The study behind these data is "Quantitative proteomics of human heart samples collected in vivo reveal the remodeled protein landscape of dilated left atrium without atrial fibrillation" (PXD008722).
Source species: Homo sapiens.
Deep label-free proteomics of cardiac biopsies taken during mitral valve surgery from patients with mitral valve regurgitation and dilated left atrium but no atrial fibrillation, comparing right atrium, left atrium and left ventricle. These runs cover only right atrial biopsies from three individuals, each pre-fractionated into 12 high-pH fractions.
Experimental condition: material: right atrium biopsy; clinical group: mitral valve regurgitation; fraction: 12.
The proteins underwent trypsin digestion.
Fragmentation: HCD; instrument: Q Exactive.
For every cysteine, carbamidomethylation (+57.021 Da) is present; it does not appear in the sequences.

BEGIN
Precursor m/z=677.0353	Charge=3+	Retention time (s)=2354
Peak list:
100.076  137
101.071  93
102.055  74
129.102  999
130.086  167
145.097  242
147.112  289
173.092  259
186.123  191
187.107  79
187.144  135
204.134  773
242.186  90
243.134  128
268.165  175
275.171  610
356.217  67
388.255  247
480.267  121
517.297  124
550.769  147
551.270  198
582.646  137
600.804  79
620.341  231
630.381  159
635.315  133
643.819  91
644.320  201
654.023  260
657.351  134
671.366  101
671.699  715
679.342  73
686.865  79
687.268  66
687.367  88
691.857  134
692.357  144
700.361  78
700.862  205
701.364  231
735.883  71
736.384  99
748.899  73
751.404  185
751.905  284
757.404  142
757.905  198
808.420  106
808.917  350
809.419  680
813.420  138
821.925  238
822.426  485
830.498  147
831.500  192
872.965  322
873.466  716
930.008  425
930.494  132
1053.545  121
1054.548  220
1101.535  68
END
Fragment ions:
  147.112 y1 +K
  204.134 y2 +G
  275.171 y3 +A
  388.255 y4 +I
  517.297 y5 +E
  630.381 y6 +L
  830.498 y8 +SI
  808.420 y15(2+)
  173.092 b2 +AT
  644.320 b6
  550.769 b10(2+)
  643.819 b12(2+) +VS
  700.361 b13(2+) +I
  129.102 y1-H2O
  130.086 y1-NH3
  186.123 y2-H2O
  187.107 y2-NH3
  268.165 b3-H2O
  145.097 a2
  356.217 int ILE
  101.071 imm. Q
  102.055 imm. E
  551.270 b10(2+) M+1
Possible identities: {"ATLKDDRGQDVSILEIAGK": 0.99}
Modifications: none | Formula: C86H149N25O31 | Mass error: -0.5 ppm | Explained intensity: 39% | Bond coverage: 12 of 18 | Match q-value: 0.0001 | Source protein: Myomesin-2 (MYOM2, P54296) | Organism: Homo sapiens | Neutral mass: 2028.084 Da | Residues whose order the peaks leave open: A1-T2, L3-K4, R7-D10